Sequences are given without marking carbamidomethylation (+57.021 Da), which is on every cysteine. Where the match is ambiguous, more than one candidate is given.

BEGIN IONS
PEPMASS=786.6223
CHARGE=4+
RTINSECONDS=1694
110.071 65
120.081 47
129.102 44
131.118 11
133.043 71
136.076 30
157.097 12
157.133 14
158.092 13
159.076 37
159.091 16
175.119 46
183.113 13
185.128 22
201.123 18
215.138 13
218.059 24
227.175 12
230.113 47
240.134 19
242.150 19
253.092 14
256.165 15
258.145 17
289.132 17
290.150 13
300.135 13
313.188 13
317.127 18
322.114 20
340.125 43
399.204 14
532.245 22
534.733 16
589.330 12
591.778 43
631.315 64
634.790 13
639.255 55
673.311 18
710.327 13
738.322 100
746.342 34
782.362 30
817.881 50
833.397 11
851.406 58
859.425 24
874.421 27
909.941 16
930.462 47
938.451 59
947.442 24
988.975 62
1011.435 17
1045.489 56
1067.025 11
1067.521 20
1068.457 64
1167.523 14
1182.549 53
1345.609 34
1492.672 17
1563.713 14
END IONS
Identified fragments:
| m/z | ion |
|---|---|
| 110.071 | imm H |
| 120.081 | imm F |
| 129.102 | int. GV-CO |
| 133.043 | imm C(cam) |
| 136.076 | imm Y |
| 157.097 | int. GV |
| 157.133 | int. AL-CO |
| 158.092 | y1-NH3 |
| 159.076 | int. TG |
| 175.119 | y1 |
| 183.113 | int. VT-H2O |
| 185.128 | int. AL |
| 201.123 | int. VT |
| 218.059 | int. CG |
| 230.113 | int. TGA |
| 240.134 | int. GVT-H2O |
| 242.150 | int. GAL |
| 253.092 | int. HD |
| 256.165 | int. ALA |
| 258.145 | int. GVT |
| 290.150 | int. AAF |
| 300.135 | int. PMA |
| 313.188 | int. GALA |
| 317.127 | int. CGV |
| 322.114 | b3-H2O |
| 340.125 | b3 |
| 399.204 | int. PMAV |
| 532.245 | y4 |
| 534.733 | b10²⁺ |
| 591.778 | y10²⁺ |
| 631.315 | y5 |
| 634.790 | b12²⁺ |
| 639.255 | b6 |
| 673.311 | y11²⁺ |
| 710.327 | a7 |
| 738.322 | b7 |
| 746.342 | y6 |
| 782.362 | y13²⁺ |
| 817.881 | y14²⁺ |
| 833.397 | b8-H2O |
| 851.406 | b8 |
| 859.425 | y7 |
| 874.421 | y15²⁺ |
| 909.941 | y16²⁺ |
| 930.462 | y8 |
| 938.451 | y17²⁺ |
| 947.442 | b27³⁺ |
| 988.975 | y18²⁺ |
| 1011.435 | b9 |
| 1045.489 | y9 |
| 1067.025 | y20²⁺ |
| 1067.521 | y20²⁺+i |
| 1068.457 | b10 |
| 1167.523 | b11 |
| 1182.549 | y10 |
| 1345.609 | y11 |
| 1492.672 | y12 |
| 1563.713 | y13 |
Matches:
1. DSHPMAVLCGVTGALAAFYHDALDVNNER | almost certain
PTMs: only the fixed ones
Matched intensity: 96%
Bonds covered: 23 of 28
Order not shown by the fragments: D1-H3, P4-A6

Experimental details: The proteins were cleaved with trypsin. Spectra were recorded on Q Exactive HF using HCD fragmentation.